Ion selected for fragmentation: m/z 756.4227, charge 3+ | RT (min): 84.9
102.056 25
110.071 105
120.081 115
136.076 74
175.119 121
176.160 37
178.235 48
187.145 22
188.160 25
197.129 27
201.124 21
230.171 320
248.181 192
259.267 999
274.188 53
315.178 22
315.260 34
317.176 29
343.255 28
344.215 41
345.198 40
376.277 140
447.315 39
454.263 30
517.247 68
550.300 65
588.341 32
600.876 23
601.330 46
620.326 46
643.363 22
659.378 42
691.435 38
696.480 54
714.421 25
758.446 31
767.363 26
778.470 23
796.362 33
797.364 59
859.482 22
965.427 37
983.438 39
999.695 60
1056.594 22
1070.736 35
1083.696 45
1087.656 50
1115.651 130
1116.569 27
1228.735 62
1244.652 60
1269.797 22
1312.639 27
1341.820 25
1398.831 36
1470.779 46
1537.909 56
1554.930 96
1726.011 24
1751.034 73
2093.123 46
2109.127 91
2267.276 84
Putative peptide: [+229.1629]-N[+0.9840]GDK[+229.1629]IQLIGFGN[+0.9840]FEVR
Certainty: 80%
Lower-ranked matches: [+229.1629]-N[+0.9840]GDK[+229.1629]IQLIGFGNFEVR picked at isotope +1 (confidence 15%)
Either deamidation, or the instrument picked a heavier isotope.
Protein match: DNA-binding protein HU 1 (hbs, P08821)
Residues: 38-53
Peak annotations (top candidate):
230.171: whole tag
1115.651: b6
175.119: y1
120.081: imm F
517.247: b3
550.300: y4
1228.735: b7
274.188: y2
1087.656: a6
2093.123: b15
345.198: b1
1398.831: b9
102.056: imm E
1341.820: b8
859.482: b12²⁺

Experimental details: The sample material stems from Bacillus subtilis PY79. The sample: strain: PY79; material: mature spores; extract: high pH reversed-phase peptide fraction; fraction: 5. Proteolytic enzyme: trypsin. Note that the instrument was Orbitrap Fusion.